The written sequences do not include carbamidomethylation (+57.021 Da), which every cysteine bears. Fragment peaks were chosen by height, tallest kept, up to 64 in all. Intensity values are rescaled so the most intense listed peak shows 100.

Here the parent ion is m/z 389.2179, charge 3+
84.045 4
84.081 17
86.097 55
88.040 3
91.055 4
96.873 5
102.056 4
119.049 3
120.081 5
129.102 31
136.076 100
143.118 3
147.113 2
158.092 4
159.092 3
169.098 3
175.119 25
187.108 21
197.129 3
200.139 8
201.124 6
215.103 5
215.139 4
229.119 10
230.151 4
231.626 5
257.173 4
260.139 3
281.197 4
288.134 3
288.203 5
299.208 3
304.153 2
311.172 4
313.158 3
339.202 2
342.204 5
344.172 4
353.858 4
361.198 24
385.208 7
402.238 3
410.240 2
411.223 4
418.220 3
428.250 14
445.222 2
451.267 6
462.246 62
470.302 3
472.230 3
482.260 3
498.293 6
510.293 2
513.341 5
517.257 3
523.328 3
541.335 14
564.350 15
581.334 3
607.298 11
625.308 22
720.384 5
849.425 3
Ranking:
  AKVEIYTWR | 99%
Modifications: none
Chemical formula: C55H84N14O14
Monoisotopic mass: 1164.6291 Da
Explained intensity: 72%
Bonds covered: 7 of 8
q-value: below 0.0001
Measured neutral mass: 1164.632 Da
Order not fixed by the main ion series: A1-K2
Marked peaks:
| m/z | ion |
|---|---|
| 84.05 | Imm-E-H2O |
| 84.08 | Imm-K-NH3 |
| 86.10 | Imm-L/I |
| 102.06 | Imm-E |
| 136.08 | Imm-Y |
| 158.09 | y1-NH3 |
| 159.09 | Imm-W |
| 175.12 | y1 |
| 200.14 | b2 |
| 201.12 | internal VE-CO |
| 229.12 | internal VE |
| 231.63 | y3++ |
| 260.14 | internal TW-CO |
| 281.20 | b3-H2O |
| 288.13 | internal TW |
| 299.21 | b3 |
| 304.15 | y4-H2O++ |
| 313.16 | y4++ |
| 342.20 | internal VEI |
| 344.17 | y2-NH3 |
| 361.20 | y2 |
| 410.24 | b4-H2O |
| 411.22 | b4-NH3 |
| 428.25 | b4 |
| 445.22 | y3-NH3 |
| 462.25 | y3 |
| 513.34 | a5 |
| 523.33 | b5-H2O |
| 541.34 | b5 |
| 607.30 | y4-H2O |
| 625.31 | y4 |
| 720.38 | y5-H2O |
| 849.43 | y6-H2O |

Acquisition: The proteins underwent trypsin digestion. Acquired on Q Exactive with HCD.